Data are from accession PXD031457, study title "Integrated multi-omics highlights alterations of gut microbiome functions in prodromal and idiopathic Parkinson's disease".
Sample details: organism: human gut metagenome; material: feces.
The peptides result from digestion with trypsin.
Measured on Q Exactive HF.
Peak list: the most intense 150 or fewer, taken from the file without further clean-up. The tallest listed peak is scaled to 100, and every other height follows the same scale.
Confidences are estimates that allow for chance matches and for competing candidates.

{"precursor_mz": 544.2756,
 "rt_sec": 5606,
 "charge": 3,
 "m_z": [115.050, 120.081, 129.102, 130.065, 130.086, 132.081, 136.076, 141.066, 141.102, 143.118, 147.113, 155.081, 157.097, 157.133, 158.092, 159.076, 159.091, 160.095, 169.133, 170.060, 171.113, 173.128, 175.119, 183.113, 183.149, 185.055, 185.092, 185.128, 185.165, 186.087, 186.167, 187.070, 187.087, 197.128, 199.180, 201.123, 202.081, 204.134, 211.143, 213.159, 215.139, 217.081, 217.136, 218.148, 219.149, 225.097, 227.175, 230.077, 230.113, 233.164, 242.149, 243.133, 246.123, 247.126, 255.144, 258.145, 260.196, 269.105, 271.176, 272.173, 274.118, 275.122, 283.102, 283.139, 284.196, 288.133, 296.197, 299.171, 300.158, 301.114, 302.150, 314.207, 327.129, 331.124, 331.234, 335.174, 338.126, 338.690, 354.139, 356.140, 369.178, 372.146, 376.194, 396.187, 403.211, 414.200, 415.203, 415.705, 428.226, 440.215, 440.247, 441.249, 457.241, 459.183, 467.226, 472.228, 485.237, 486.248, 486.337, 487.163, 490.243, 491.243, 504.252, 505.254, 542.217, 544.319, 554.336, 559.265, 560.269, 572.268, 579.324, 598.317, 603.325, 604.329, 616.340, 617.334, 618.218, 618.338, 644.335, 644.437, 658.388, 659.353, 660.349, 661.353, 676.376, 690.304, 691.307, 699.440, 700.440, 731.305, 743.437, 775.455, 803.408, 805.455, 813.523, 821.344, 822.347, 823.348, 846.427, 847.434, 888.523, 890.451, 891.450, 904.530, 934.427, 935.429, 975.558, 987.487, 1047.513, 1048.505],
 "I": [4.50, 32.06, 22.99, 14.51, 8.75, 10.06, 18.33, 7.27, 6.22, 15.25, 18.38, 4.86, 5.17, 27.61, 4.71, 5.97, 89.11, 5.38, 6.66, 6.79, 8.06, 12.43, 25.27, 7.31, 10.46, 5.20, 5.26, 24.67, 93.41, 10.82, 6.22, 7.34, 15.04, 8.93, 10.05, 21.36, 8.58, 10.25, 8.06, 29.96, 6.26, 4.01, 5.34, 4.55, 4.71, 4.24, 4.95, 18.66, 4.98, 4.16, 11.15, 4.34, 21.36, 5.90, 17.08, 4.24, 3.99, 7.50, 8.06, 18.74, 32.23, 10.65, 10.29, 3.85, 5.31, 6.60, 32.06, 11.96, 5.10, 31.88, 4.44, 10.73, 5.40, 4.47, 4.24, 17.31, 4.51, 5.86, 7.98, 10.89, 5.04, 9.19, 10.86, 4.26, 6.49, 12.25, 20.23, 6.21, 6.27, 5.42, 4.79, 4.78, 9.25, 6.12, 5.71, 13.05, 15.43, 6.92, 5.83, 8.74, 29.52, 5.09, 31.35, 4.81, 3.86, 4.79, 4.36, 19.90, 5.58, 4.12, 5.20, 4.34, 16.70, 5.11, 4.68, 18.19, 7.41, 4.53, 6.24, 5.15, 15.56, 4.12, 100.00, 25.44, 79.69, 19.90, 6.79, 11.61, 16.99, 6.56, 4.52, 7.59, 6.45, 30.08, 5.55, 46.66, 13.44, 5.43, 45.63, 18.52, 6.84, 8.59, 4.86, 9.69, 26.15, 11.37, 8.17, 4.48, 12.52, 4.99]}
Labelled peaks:
- a(2), 185.17
- y(7), 821.34
- b(2), 213.16
- y(8), 934.43
- y(1)-H2O, 129.10
- y(5), 559.27
- y(6), 690.30
- y(1), 147.11
- y(3), 335.17
- y(7) 13C, 822.35
- y(4), 472.23
- y(9), 1047.51
- y(8) 13C, 935.43
- y(2), 204.13
- y(1)-NH3, 130.09
- y(6) 13C, 691.31
- a(2) 13C, 186.17
- y(5) 13C, 560.27
- y(7) 13C2, 823.35
- b(3), 284.20
Candidate peptides:
#1 VLADGGALIMMSHMGK (confidence 99%)
Calculated mass: 1629.8041 Da
Matched intensity: 20%
Bond coverage: 11 of 15
Measured neutral mass: 1629.805 Da
Stretches of unproven order: V1-L2, D4-A7